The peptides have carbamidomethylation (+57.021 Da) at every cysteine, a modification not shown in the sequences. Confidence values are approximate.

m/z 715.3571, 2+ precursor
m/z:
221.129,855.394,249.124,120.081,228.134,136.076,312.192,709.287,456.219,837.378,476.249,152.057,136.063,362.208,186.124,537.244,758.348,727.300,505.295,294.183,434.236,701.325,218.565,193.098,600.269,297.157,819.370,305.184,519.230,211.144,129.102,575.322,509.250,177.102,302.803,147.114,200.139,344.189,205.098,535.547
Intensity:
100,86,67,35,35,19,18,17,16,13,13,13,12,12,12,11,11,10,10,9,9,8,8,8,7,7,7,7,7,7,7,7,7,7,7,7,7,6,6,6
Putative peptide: TFLNVPGTGSHGDK - high, 99%
Formula: C62H96N18O21
Error: -0.1 ppm
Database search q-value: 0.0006
Protein's organism: Planoprotostelium fungivorum
Neutral mass: 1428.700 Da
Residues the ladder does not order: T1-F2, G9-S10, H11-D13
Peaks accounted for:
mz,ion
221.13,a2
855.39,y9
249.12,b2
120.08,immonium F
228.13,LN internal
456.22,y4
837.38,y9-H2O
476.25,b4
362.21,b3
537.24,PGTGSH internal
758.35,y8
701.33,y7
600.27,y6
129.10,y1-H2O
575.32,b5
147.11,y1
200.14,LN-CO internal

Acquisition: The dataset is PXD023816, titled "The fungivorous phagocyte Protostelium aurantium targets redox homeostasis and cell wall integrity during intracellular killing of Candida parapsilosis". Species in the dataset: Lodderomyces parapsilosis and Planoprotostelium fungivorum. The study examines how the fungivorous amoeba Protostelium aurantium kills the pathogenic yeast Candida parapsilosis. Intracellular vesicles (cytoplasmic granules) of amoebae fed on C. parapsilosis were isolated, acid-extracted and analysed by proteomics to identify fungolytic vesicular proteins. Recorded for this sample: material: amoeba trophozoite cytoplasmic granules; medium: 2 mM phosphate buffer with Candida parapsilosis as food; extract: 2% acetic acid extract of membrane pellet, 10 kDa concentrated. Proteins were digested with trypsin. The spectra were recorded on Q Exactive HF.